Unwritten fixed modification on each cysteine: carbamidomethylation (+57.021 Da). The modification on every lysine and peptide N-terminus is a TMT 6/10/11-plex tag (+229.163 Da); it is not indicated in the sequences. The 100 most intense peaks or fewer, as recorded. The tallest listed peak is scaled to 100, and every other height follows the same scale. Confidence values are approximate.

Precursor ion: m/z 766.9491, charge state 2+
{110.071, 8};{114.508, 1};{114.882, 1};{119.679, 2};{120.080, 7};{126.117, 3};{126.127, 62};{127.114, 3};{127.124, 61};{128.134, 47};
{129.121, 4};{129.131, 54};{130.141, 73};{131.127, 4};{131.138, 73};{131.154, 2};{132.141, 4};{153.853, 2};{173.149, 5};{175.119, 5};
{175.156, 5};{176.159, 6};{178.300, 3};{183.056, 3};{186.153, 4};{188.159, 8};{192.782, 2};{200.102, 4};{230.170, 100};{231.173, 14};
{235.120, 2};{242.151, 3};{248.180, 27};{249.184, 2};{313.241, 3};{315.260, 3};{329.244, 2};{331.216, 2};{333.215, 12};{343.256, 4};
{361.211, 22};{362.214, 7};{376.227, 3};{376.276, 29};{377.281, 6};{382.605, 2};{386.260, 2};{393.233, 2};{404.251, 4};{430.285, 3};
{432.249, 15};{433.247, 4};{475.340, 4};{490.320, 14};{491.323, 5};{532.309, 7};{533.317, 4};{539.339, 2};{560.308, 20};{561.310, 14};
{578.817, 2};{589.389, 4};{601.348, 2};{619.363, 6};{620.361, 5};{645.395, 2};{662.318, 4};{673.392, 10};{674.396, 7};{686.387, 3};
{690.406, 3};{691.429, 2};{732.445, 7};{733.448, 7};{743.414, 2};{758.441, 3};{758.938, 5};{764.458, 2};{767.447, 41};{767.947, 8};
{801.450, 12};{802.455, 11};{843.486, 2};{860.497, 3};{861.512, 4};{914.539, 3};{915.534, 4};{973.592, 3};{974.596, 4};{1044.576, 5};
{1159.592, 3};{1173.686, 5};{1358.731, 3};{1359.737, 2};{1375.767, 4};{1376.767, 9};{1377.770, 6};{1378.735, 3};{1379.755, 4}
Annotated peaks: y1 at 376.276, y2 at 490.320, y3 at 619.363, y4 at 732.445, y6 at 973.592, b1 at 361.211, b2 at 432.249, b3 at 560.308, b4 at 673.392, b5 at 801.450, b6 at 914.539, y3-H2O at 601.348, y5-NH3 at 843.486, a1 at 333.215, a2 at 404.251, a3 at 532.309, a4 at 645.395, parent-NH3(2+) at 758.441, cleaved tag at 230.170, tag reporter at 126.117, tag reporter at 126.127, tag reporter at 127.124, tag reporter at 128.134, tag reporter at 129.131, tag reporter at 130.141, tag reporter at 131.138, tag reporter iso1 at 132.141, cleaved tag iso1 at 231.173, b1 iso1 at 362.214, y1 iso1 at 377.281, y2 iso1 at 491.323, a3 iso1 at 533.317, b3 iso1 at 561.310, y3 iso1 at 620.361, b4 iso1 at 674.396, parent-NH3(2+) iso1 at 758.938, b5 iso1 at 802.455, y6 iso1 at 974.596
Interpretation: MAQLQLENK, 0.99
Chemical formula: C61[13C]8H119N15[15N]2O19S | Intensity explained: 72% | Bonds covered: 8 of 8 | Order not shown by the fragments: none

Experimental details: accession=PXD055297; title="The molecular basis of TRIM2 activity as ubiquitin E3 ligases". Species in the dataset: Homo sapiens and Mus musculus. Sample details: method: TMT isobaric labelling, high pH reversed-phase fractionation, nanoLC-MS/MS DDA; fraction: fraction 3. Peptides were produced with trypsin as the protease. The fragments were produced by HCD.